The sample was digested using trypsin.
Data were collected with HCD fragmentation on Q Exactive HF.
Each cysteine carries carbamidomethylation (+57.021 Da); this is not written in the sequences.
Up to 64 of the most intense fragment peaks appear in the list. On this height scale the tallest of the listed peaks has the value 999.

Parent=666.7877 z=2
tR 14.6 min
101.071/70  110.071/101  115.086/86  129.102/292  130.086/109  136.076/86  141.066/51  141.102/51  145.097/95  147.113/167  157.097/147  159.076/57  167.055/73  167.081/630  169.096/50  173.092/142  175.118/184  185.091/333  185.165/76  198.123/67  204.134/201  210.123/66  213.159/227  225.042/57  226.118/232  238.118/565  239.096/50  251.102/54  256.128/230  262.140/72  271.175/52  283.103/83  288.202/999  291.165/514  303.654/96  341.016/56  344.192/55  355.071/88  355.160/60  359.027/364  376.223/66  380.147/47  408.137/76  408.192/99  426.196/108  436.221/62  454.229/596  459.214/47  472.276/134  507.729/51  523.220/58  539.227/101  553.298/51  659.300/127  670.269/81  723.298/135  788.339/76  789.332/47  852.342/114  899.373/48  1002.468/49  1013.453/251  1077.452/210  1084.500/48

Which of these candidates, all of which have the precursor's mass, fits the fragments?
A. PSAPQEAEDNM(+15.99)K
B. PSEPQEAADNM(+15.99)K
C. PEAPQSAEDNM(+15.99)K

Option A, PSAPQEAEDNM(+15.99)K. The counts of b and y ions that match are 9 for A, 4 for B and 4 for C.

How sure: secure
Peak identities:
- immonium Q, 101.071
- y1-H2O+, 129.102
- y1-NH3+, 130.086
- y1+, 147.113
- a2+, 157.097
- b2-H2O+, 167.081
- b2+, 185.091
- b3-H2O+, 238.118
- b3+, 256.128
- y3-CH4SO+, 344.192
- PQE internal, 355.160
- y3+, 408.192
- APQE internal, 426.196
- y4+, 523.220
- y9++, 539.227
- y6-CH4SO+, 659.300
- PQEAED internal, 670.269
- y6+, 723.298
- y7-CH4SO+, 788.339
- y7+, 852.342
- y9-CH4SO+, 1013.453
- y9+, 1077.452